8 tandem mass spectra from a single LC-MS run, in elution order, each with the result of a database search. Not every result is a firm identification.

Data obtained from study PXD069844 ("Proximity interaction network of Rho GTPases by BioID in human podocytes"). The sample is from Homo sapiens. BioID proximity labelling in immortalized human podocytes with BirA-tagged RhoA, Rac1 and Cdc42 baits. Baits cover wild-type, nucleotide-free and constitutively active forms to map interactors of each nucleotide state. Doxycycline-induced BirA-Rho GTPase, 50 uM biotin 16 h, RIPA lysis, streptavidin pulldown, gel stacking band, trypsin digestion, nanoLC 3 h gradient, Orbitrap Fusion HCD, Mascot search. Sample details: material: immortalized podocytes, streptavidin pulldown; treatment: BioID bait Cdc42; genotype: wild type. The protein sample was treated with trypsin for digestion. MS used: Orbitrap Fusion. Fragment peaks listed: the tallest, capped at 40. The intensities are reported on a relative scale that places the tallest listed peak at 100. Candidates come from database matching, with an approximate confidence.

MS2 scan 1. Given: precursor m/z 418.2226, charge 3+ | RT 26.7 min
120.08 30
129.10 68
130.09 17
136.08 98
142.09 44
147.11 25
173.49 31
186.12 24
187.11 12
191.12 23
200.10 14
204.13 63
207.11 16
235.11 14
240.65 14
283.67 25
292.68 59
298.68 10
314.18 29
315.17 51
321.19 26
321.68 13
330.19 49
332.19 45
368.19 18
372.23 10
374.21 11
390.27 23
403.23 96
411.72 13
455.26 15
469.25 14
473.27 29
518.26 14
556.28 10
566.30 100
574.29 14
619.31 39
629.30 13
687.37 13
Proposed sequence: K[Carboxymethyl]GKDSLYAQGK
Chance of being right: 60%
Lower-ranked matches: KGK[Carboxymethyl]DSLYAQGK [10%]
Positional isomers that this scan does not fully resolve.
Fragment assignments for the first candidate:
120.08 30 n/a
129.10 68 y1-H2O
130.09 17 y1-NH3
136.08 98 immonium Y
142.09 44 n/a
147.11 25 y1
173.49 31 n/a
186.12 24 y2-H2O
187.11 12 y2-NH3
191.12 23 n/a
200.10 14 internal-AQ
204.13 63 y2
207.11 16 internal-YA-CO
235.11 14 internal-YA
240.65 14 n/a
283.67 25 n/a
292.68 59 n/a
298.68 10 n/a
314.18 29 y3-H2O
315.17 51 y3-NH3
321.19 26 n/a
321.68 13 n/a
330.19 49 n/a
332.19 45 y3
368.19 18 n/a
372.23 10 b3
374.21 11 n/a
390.27 23 n/a
403.23 96 y4
411.72 13 n/a
455.26 15 n/a
469.25 14 b4-H2O
473.27 29 n/a
518.26 14 n/a
556.28 10 b5-H2O
566.30 100 y5
574.29 14 b5
619.31 39 n/a
629.30 13 n/a
687.37 13 b6

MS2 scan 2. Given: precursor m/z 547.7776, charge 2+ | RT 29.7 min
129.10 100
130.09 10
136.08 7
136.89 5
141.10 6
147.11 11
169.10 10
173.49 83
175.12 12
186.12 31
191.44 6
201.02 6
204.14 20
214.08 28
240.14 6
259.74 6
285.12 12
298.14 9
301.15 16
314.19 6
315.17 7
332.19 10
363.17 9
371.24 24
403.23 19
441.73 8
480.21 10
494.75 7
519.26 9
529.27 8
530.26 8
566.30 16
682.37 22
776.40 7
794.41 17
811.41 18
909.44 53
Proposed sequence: GKDS[Formyl]LYAQGK
Chance of being right: 90%
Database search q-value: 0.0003
Fragment assignments:
129.10 100 y1-H2O
130.09 10 y1-NH3
136.08 7 immonium Y
136.89 5 n/a
141.10 6 n/a
147.11 11 y1
169.10 10 b2-NH3
173.49 83 n/a
175.12 12 n/a
186.12 31 b2
191.44 6 n/a
201.02 6 n/a
204.14 20 y2
214.08 28 n/a
240.14 6 n/a
259.74 6 n/a
285.12 12 n/a
298.14 9 n/a
301.15 16 b3
314.19 6 y3-H2O
315.17 7 y3-NH3
332.19 10 y3
363.17 9 internal-YAQ
371.24 24 n/a
403.23 19 y4
441.73 8 n/a
480.21 10 n/a
494.75 7 n/a
519.26 9 n/a
529.27 8 b5
530.26 8 n/a
566.30 16 y5
682.37 22 n/a
776.40 7 y7-H2O
794.41 17 y7
811.41 18 n/a
909.44 53 y8

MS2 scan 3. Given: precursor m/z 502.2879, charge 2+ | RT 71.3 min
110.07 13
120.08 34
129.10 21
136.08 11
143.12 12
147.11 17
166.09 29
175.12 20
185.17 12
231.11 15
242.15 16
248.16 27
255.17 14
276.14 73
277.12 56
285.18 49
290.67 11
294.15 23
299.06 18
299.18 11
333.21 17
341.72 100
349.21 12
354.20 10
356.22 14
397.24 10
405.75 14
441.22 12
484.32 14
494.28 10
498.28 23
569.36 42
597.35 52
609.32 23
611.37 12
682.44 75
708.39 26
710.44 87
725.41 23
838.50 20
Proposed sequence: [Formyl]-RKGQVIQF
Chance of being right: 60%
Lower-ranked matches: RK[Formyl]GQVIQF [15%]
Positional isomers that this scan does not fully resolve.
Fragment assignments for the first candidate:
110.07 13 n/a
120.08 34 immonium F
129.10 21 n/a
136.08 11 n/a
143.12 12 n/a
147.11 17 n/a
166.09 29 y1
175.12 20 n/a
185.17 12 n/a
231.11 15 n/a
242.15 16 n/a
248.16 27 n/a
255.17 14 n/a
276.14 73 y2-H2O
277.12 56 y2-NH3
285.18 49 n/a
290.67 11 b5-NH3²⁺
294.15 23 y2
299.06 18 n/a
299.18 11 b5²⁺
333.21 17 n/a
341.72 100 n/a
349.21 12 n/a
354.20 10 n/a
356.22 14 n/a
397.24 10 n/a
405.75 14 n/a
441.22 12 n/a
484.32 14 n/a
494.28 10 n/a
498.28 23 b4
569.36 42 a5
597.35 52 b5
609.32 23 n/a
611.37 12 n/a
682.44 75 a6
708.39 26 n/a
710.44 87 b6
725.41 23 n/a
838.50 20 b7

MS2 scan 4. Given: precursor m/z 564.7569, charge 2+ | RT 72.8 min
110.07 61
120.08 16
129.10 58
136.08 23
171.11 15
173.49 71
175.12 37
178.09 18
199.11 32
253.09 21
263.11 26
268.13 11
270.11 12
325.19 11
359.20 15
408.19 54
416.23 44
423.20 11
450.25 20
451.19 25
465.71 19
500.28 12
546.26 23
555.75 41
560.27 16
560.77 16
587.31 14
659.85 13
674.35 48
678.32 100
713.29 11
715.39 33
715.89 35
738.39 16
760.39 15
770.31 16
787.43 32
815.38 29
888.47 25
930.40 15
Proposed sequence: [Formyl]-GLDHDFGPSR
Chance of being right: 85%
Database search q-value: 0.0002
Fragment assignments:
110.07 61 immonium H
120.08 16 immonium F
129.10 58 n/a
136.08 23 n/a
171.11 15 a2
173.49 71 n/a
175.12 37 y1
178.09 18 n/a
199.11 32 b2
253.09 21 internal-DH
263.11 26 n/a
268.13 11 n/a
270.11 12 n/a
325.19 11 n/a
359.20 15 y3
408.19 54 y7²⁺
416.23 44 y4
423.20 11 a4
450.25 20 n/a
451.19 25 b4
465.71 19 y8²⁺
500.28 12 n/a
546.26 23 y5-NH3
555.75 41 p-H2O²⁺
560.27 16 n/a
560.77 16 n/a
587.31 14 n/a
659.85 13 n/a
674.35 48 n/a
678.32 100 y6
713.29 11 b6
715.39 33 n/a
715.89 35 n/a
738.39 16 n/a
760.39 15 n/a
770.31 16 b7
787.43 32 n/a
815.38 29 y7
888.47 25 n/a
930.40 15 y8

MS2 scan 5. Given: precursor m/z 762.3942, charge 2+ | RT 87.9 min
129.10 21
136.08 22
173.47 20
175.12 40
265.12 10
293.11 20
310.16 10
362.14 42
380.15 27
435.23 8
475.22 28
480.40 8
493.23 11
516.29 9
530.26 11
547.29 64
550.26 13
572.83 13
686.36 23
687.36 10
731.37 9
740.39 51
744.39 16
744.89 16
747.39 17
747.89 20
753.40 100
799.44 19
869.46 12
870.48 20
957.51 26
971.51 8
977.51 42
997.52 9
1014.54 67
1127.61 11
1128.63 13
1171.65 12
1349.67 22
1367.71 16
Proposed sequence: [Formyl]-TYSLGSALRPSTSR
Chance of being right: 40%
Fragment assignments:
129.10 21 n/a
136.08 22 immonium Y
173.47 20 n/a
175.12 40 y1
265.12 10 a2
293.11 20 b2
310.16 10 n/a
362.14 42 b3-H2O
380.15 27 b3
435.23 8 n/a
475.22 28 b4-H2O
480.40 8 n/a
493.23 11 b4
516.29 9 y10²⁺
530.26 11 y5-NH3
547.29 64 y5
550.26 13 b5
572.83 13 y11²⁺
686.36 23 y6-NH3
687.36 10 n/a
731.37 9 n/a
740.39 51 n/a
744.39 16 n/a
744.89 16 n/a
747.39 17 n/a
747.89 20 n/a
753.40 100 p-H2O²⁺
799.44 19 y7-NH3
869.46 12 n/a
870.48 20 y8-NH3
957.51 26 y9-NH3
971.51 8 n/a
977.51 42 b9
997.52 9 n/a
1014.54 67 y10-NH3
1127.61 11 y11-NH3
1128.63 13 n/a
1171.65 12 n/a
1349.67 22 b13
1367.71 16 n/a

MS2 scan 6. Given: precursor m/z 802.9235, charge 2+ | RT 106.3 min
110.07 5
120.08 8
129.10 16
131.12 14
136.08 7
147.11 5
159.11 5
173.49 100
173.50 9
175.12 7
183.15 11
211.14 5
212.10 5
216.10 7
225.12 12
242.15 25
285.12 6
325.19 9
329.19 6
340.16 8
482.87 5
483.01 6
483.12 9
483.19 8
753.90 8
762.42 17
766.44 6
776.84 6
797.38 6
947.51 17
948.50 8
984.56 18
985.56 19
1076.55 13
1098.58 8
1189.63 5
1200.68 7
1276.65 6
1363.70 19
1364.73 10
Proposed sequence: LQSSLESEVSVLAS[Formyl]K
Chance of being right: 15%
Lower-ranked matches: LQSSLESEVS[Formyl]VLASK [10%]; LQSSLES[Formyl]EVSVLASK [10%]
Positional isomers that this scan does not fully resolve.
Fragment assignments for the first candidate:
110.07 5 n/a
120.08 8 n/a
129.10 16 y1-H2O
131.12 14 n/a
136.08 7 n/a
147.11 5 y1
159.11 5 n/a
173.49 100 n/a
173.50 9 n/a
175.12 7 n/a
183.15 11 n/a
211.14 5 n/a
212.10 5 n/a
216.10 7 n/a
225.12 12 b2-NH3
242.15 25 b2
285.12 6 n/a
325.19 9 n/a
329.19 6 b3
340.16 8 n/a
482.87 5 n/a
483.01 6 n/a
483.12 9 n/a
483.19 8 n/a
753.90 8 n/a
762.42 17 n/a
766.44 6 n/a
776.84 6 n/a
797.38 6 n/a
947.51 17 y9
948.50 8 n/a
984.56 18 n/a
985.56 19 n/a
1076.55 13 y10
1098.58 8 n/a
1189.63 5 y11
1200.68 7 n/a
1276.65 6 y12
1363.70 19 y13
1364.73 10 n/a

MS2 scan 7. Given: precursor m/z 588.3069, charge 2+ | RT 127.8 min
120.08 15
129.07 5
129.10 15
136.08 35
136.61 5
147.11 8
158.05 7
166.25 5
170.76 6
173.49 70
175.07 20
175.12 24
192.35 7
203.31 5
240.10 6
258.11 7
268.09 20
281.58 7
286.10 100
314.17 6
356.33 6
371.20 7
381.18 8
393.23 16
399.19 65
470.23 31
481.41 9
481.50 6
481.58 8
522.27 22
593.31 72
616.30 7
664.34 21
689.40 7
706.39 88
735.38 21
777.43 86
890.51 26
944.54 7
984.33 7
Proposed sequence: [Formyl]-EQLAIAEFAR
Chance of being right: 90%
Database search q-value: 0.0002
Fragment assignments:
120.08 15 immonium F
129.07 5 n/a
129.10 15 n/a
136.08 35 n/a
136.61 5 n/a
147.11 8 n/a
158.05 7 b1
166.25 5 n/a
170.76 6 n/a
173.49 70 n/a
175.07 20 n/a
175.12 24 y1
192.35 7 n/a
203.31 5 n/a
240.10 6 n/a
258.11 7 a2
268.09 20 b2-H2O
281.58 7 n/a
286.10 100 b2
314.17 6 internal-IAE
356.33 6 n/a
371.20 7 a3
381.18 8 b3-H2O
393.23 16 y3
399.19 65 b3
470.23 31 b4
481.41 9 n/a
481.50 6 n/a
481.58 8 n/a
522.27 22 y4
593.31 72 y5
616.30 7 n/a
664.34 21 n/a
689.40 7 n/a
706.39 88 y6
735.38 21 n/a
777.43 86 y7
890.51 26 y8
944.54 7 n/a
984.33 7 n/a

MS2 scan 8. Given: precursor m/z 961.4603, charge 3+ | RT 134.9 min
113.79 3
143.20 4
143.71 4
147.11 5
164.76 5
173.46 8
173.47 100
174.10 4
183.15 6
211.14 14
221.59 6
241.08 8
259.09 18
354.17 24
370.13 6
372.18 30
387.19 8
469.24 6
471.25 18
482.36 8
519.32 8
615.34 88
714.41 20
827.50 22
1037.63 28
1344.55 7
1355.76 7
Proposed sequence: [Formyl]-LTEVQDDKEEEEEENPLLVPLEEK
Chance of being right: 40%
Fragment assignments:
113.79 3 n/a
143.20 4 n/a
143.71 4 n/a
147.11 5 y1
164.76 5 n/a
173.46 8 n/a
173.47 100 n/a
174.10 4 n/a
183.15 6 internal-PL-CO
211.14 14 internal-PL
221.59 6 n/a
241.08 8 n/a
259.09 18 internal-EE
354.17 24 b3-H2O
370.13 6 n/a
372.18 30 b3
387.19 8 y3-H2O
469.24 6 n/a
471.25 18 b4
482.36 8 n/a
519.32 8 y9²⁺
615.34 88 y5
714.41 20 y6
827.50 22 y7
1037.63 28 y9
1344.55 7 n/a
1355.76 7 n/a